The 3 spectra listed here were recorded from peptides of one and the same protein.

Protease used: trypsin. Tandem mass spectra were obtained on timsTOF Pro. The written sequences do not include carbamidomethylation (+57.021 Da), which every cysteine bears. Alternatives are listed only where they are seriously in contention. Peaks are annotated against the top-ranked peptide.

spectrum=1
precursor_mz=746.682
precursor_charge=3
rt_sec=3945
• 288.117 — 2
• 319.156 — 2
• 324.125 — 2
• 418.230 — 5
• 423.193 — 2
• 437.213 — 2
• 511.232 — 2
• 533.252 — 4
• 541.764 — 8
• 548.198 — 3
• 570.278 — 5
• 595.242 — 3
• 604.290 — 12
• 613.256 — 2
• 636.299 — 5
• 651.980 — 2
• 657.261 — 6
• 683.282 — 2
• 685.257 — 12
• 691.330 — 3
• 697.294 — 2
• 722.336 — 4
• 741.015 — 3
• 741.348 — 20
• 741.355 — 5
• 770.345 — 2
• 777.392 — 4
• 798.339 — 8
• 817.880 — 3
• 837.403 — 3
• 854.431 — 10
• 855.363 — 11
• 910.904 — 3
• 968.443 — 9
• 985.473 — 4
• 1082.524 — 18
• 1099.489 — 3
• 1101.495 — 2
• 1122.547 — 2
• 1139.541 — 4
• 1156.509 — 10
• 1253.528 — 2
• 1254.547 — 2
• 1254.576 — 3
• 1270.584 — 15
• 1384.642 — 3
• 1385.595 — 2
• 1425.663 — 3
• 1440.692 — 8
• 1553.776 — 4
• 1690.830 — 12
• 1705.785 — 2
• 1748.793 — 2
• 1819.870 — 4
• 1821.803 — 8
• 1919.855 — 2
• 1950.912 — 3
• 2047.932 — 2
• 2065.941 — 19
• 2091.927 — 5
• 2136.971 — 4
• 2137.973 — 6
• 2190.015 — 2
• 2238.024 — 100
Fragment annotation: 319.156 y3 | 418.230 y4 | 533.252 y5 | 604.290 y6 | 741.355 y7 | 854.431 y8 | 985.473 y9 | 1082.524 y10 | 541.764 y10++ | 1139.541 y11 | 570.278 y11++ | 1270.584 y12 | 1440.692 y14 | 1553.776 y15 | 777.392 y15++ | 1690.830 y16 | 1819.870 y17 | 1950.912 y18 | 2065.941 y19 | 2136.971 y20 | 288.117 b3 | 548.198 b5 | 685.257 b6 | 798.339 b7 | 855.363 b8 | 968.443 b9 | 1099.489 b10 | 1156.509 b11 | 817.880 b15++ | 1705.785 b16 | 910.904 b17++ | 1919.855 b18 | 2091.927 b20 | 837.403 y8-NH3 | 2047.932 y19-H2O | 657.261 a6 | 770.345 a7 | 741.015 precursor-NH3+++ | 2238.024 precursor | 423.193 int(HADV) | 437.213 int(EHLG) | 511.232 int(MEHL) | 2137.973 y20 M+1
Candidate: TADMEHLGIMGPMIHADVGDK
P(correct): 99%
Could also be: none

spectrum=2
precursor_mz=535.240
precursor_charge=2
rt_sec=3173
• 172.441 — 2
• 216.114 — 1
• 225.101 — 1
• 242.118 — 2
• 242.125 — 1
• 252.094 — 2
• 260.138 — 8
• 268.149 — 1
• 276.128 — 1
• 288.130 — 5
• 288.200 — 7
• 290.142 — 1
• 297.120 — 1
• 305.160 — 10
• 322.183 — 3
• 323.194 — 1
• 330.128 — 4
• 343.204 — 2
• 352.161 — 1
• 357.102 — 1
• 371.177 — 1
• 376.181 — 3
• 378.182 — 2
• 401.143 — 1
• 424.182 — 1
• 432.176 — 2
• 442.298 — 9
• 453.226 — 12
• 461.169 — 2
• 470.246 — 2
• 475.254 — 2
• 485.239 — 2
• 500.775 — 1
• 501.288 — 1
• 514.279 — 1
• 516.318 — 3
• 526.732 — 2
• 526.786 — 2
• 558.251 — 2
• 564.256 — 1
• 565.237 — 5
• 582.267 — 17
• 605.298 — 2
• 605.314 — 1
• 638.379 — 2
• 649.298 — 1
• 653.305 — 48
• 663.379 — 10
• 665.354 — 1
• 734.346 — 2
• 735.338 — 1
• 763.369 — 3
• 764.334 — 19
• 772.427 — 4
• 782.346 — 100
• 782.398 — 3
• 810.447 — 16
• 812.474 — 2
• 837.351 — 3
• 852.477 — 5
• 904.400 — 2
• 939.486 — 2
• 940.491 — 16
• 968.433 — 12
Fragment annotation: 322.183 y2 | 453.226 y3 | 582.267 y4 | 653.305 y5 | 782.346 y6 | 968.433 y7 | 288.130 b2 | 305.160 y2-NH3 | 564.256 y4-H2O | 565.237 y4-NH3 | 764.334 y6-H2O | 260.138 a2 | 526.732 precursor-NH3++ | 330.128 int(EAE) | 461.169 int(EAEM)
Candidate: TWEAEMFR
P(correct): 99%
Could also be: none

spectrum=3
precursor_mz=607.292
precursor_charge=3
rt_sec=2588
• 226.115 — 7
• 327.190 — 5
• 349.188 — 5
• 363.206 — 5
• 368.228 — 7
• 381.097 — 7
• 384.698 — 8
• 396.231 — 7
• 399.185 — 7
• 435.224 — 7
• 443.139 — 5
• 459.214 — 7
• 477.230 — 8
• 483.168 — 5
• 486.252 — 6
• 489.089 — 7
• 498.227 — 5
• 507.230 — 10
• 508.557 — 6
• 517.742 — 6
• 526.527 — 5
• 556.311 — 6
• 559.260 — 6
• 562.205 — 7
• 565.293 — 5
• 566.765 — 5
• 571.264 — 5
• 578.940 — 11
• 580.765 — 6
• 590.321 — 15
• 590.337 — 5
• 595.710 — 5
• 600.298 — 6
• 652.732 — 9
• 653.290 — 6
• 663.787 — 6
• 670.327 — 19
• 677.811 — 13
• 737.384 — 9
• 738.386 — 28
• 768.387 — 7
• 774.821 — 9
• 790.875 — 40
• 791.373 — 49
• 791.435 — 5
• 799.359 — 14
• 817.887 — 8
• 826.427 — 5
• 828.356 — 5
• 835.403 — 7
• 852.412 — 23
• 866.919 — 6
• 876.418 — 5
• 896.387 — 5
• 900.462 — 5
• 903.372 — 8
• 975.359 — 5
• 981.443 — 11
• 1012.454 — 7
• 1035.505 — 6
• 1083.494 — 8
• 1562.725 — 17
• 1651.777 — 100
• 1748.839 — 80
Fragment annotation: 477.230 y4 | 590.321 y5 | 737.384 y6 | 852.412 y7 | 981.443 y8 | 790.875 y14++ | 1651.777 y15 | 1748.839 y16 | 1083.494 b11 | 459.214 y4-H2O | 1562.725 y14-H2O | 817.887 y15-NH3++ | 486.252 int(LKED) | 791.373 y14++ M+1
Candidate: APAGGLKEDEDFIESNK
P(correct): 99%
Could also be: none

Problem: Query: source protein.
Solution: Hephaestin (cp, A0A8C9YR00, Sander lucioperca).

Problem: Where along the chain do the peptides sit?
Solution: APAGGLKEDEDFIESNK (246-262), TWEAEMFR (755-762), TADMEHLGIMGPMIHADVGDK (803-823).

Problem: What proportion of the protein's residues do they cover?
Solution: 4% coverage, from 46 of 1089 residues.